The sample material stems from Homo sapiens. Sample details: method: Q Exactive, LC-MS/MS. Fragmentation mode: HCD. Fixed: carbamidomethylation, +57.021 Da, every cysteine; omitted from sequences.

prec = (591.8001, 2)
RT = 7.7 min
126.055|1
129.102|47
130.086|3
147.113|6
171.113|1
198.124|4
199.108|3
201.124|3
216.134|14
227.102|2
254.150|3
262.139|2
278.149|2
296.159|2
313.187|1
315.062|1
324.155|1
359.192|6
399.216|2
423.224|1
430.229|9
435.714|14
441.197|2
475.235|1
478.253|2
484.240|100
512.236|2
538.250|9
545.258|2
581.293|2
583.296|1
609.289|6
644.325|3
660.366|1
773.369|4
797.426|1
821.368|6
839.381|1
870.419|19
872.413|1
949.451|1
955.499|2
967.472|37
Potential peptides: {"SKPPEVDAPDK": 0.99}
Modified residues: none; Chemical formula: C51H83N13O19; Calculated mass: 1181.5928 Da; Explained intensity: 90%; Bond coverage: 9 of 10; Protein: Soluble lamin-associated protein of 75 kDa (FAM169A, Q9Y6X4); Observed mass: 1181.586 Da
Fragment annotation: y1-H2O 129.102, y1-NH3 130.086, y1 147.113, b2-H2O 198.124, b2-NH3 199.108, b2 216.134, int(PE) 227.102, y2 262.139, b3-NH3 296.159, b3 313.187, int(PPE) 324.155, y3 359.192, int(PPEV) 423.224, y4 430.229, y8²⁺ 435.714, int(PEVD) 441.197, y9-H2O²⁺ 475.235, y9²⁺ 484.240, int(PEVDA) 512.236, int(PPEVD) 538.250, y5 545.258, parent-NH3²⁺ 583.296, int(PPEVDA) 609.289, y6 644.325, y7 773.369, y8 870.419, y9 967.472